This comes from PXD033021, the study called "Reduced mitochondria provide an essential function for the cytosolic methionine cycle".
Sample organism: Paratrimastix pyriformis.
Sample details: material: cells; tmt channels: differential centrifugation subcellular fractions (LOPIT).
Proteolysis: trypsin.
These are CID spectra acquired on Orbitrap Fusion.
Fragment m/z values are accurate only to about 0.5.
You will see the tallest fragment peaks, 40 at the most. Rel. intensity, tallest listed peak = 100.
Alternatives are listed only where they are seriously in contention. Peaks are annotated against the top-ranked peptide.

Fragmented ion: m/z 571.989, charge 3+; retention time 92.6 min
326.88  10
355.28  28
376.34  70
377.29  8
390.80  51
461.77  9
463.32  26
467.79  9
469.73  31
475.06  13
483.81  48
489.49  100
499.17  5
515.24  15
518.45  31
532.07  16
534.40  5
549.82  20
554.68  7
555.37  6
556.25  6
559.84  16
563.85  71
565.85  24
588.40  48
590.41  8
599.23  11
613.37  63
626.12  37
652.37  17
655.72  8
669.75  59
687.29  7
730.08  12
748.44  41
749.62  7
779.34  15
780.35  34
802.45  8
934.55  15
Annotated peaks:
489.49  y2+
563.85  b8++
376.34  y1+
613.37  b9++
669.75  b10++
390.80  b6++
588.40  y3+
483.81  b7++
748.44  y4+
780.35  b6+
355.28  b5++
652.37  b4+
532.07  y7++
515.24  b3+
934.55  y5+
326.88  b4++
467.79  y5++
377.29  y1+ iso1
749.62  y4+ iso1
554.68  b8-H2O++
Peptide candidates:
- [TMT6plex]-GIDHGAWC[Carbamidomethyl]VLK[TMT6plex] (confidence 0.99)
Modifications: a TMT 6/10/11-plex tag on the N-terminus, carbamidomethylation on C8 and a TMT 6/10/11-plex tag on K11
Molecular formula: C72[13C]8H126N18[15N]2O19S
Share of listed intensity explained: 71%
From protein: Extradiol ring-cleavage dioxygenase (PAPYR_4557, A0ABQ8UPP6)
Protein's organism: Paratrimastix pyriformis
Observed mass: 1712.945 Da